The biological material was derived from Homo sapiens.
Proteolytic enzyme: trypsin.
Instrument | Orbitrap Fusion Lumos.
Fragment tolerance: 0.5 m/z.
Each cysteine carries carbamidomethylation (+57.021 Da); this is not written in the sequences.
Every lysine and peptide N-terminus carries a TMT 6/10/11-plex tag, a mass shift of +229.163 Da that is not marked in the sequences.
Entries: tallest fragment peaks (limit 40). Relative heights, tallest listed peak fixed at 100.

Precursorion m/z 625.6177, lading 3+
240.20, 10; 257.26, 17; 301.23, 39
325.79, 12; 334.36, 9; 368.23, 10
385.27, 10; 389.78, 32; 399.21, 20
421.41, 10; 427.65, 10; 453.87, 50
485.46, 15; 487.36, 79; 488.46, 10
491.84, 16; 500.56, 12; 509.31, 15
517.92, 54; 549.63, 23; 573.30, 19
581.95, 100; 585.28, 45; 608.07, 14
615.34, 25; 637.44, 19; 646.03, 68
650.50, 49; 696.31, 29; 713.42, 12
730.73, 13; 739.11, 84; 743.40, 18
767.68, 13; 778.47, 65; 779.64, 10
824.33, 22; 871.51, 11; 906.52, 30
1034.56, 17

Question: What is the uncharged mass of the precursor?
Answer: From (m/z − 1.00728) × 3 we get 1873.831 Da.

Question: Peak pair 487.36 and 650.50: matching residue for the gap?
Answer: Subtraction gives 163.14, which matches the residue mass of tyrosine (Y) (163.06).

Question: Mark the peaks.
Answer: {"y3": 399.21, "y4": 585.28, "y5": 713.42, "y6^2": 421.41, "y7^2": 485.46, "y8^2": 549.63, "b2": 487.36, "b3": 650.50, "b4": 778.47, "b4^2": 389.78, "b5": 906.52, "b5^2": 453.87, "b6": 1034.56, "b6^2": 517.92, "b7^2": 581.95, "b8^2": 646.03, "b9^2": 739.11, "b10^2": 767.68, "y3-H3PO4": 301.23, "y5-H3PO4": 615.34, "y5-NH3": 696.31, "y6-H3PO4": 743.40, "y6-NH3": 824.33, "y7-H3PO4": 871.51, "y8-H3PO4^2": 500.56, "b2 M+1": 488.46, "b4 M+1": 779.64}

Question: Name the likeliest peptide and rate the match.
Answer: EQYQQQQQWGS[Phospho]R - high, 99%